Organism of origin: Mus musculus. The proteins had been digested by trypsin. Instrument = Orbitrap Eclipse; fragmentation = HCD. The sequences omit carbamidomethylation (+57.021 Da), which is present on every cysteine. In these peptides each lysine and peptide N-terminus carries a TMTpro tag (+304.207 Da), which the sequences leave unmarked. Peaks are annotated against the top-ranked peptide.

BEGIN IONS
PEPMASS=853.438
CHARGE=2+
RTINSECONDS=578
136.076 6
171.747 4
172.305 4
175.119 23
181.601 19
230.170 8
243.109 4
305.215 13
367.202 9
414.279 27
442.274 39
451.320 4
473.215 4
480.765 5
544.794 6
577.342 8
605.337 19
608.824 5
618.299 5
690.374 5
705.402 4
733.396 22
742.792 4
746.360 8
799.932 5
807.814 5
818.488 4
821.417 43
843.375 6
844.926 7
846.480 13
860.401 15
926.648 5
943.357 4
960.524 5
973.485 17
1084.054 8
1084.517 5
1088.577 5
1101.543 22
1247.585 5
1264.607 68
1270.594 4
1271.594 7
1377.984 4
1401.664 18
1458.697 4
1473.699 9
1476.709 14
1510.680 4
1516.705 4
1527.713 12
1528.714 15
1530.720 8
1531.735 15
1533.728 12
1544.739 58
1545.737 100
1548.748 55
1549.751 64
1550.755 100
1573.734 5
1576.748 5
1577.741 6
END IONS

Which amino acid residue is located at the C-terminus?
R, that is, arginine.

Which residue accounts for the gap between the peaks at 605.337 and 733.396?
With a residue mass of 128.059, glutamine (Q) matches the gap of 128.059.

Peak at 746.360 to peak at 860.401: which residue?
The observed gap, 114.041, agrees with the residue mass of asparagine (N), 114.043.

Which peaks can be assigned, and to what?
136.076 (immonium Y); 175.119 (y1); 305.215 (cleaved tag); 414.279 (a1); 442.274 (b1); 473.215 (y3-NH3); 480.765 (b5 2+); 544.794 (b6 2+); 577.342 (a2); 605.337 (b2); 608.824 (b7 2+); 618.299 (y4); 705.402 (a3); 733.396 (b3); 746.360 (y5); 818.488 (a4); 843.375 (y6-NH3); 844.926 (parent-NH3 2+); 846.480 (b4); 860.401 (y6); 960.524 (b5); 973.485 (y7); 1084.517 (y8-NH3); 1088.577 (b6); 1101.543 (y8); 1247.585 (y9-NH3); 1264.607 (y9)

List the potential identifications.
- HYQINQQWER (very strong, 99%)

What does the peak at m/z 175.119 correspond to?
m/z 175.119 is y1: the last residue (R), charge 1+.

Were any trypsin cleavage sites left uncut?
The peptide contains none.

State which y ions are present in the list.
y1, y4, y5, y6, y7, y8 and y9.

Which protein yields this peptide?
Fibronectin (Fn1, P11276), residues 59 to 68.